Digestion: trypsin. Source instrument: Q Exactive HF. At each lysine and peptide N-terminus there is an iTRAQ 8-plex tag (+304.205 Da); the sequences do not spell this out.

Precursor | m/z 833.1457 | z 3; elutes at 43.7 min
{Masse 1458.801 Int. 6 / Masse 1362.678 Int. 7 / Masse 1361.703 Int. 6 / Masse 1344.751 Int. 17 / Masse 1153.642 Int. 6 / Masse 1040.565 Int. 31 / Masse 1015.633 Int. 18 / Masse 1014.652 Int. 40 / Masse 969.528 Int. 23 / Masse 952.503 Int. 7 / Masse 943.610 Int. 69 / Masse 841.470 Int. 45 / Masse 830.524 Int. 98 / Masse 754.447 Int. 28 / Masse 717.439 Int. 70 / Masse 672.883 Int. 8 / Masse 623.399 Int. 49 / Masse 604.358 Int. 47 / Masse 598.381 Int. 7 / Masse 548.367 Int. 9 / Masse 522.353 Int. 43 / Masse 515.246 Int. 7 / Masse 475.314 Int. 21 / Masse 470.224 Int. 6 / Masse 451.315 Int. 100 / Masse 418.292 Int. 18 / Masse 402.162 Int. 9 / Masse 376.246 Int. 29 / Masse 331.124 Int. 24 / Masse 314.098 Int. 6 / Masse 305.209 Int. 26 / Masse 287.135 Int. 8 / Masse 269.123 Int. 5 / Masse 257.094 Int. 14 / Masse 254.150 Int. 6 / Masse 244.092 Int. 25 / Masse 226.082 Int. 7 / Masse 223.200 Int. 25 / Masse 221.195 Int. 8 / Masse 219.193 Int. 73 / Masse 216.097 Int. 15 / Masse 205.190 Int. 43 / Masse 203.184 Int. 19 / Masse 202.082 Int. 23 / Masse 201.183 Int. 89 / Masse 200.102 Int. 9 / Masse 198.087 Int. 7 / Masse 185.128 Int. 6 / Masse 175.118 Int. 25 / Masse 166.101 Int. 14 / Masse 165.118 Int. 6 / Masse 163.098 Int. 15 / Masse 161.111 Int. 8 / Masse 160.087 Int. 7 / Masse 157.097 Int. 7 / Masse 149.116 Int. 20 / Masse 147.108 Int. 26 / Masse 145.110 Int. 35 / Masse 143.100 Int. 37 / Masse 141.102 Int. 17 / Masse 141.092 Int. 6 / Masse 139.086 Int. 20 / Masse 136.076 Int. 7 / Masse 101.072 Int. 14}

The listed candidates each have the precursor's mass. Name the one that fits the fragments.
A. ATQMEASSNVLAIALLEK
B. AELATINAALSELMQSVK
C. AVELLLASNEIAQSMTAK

The answer is C.

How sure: 99%
Labelled peaks:
m/z 101.072: immonium Q
m/z 185.128: int LA
m/z 198.087: int QS-18
m/z 200.102: int AQ
m/z 202.082: int SN
m/z 216.097: int QS
m/z 226.082: int NE-18
m/z 244.092: int NE
m/z 269.123: int AQS-18
m/z 287.135: int AQS
m/z 305.209: whole tag
m/z 331.124: int SNE
m/z 376.246: b(1)
m/z 402.162: int ASNE
m/z 451.315: y(1)
m/z 475.314: b(2)
m/z 522.353: y(2)
m/z 604.358: b(3)
m/z 623.399: y(3)
m/z 717.439: b(4)
m/z 754.447: y(4)
m/z 830.524: b(5)
m/z 841.470: y(5)
m/z 943.610: b(6)
m/z 952.503: y(6)-17
m/z 969.528: y(6)
m/z 1014.652: b(7)
m/z 1040.565: y(7)
m/z 1153.642: y(8)
m/z 1344.751: b(10)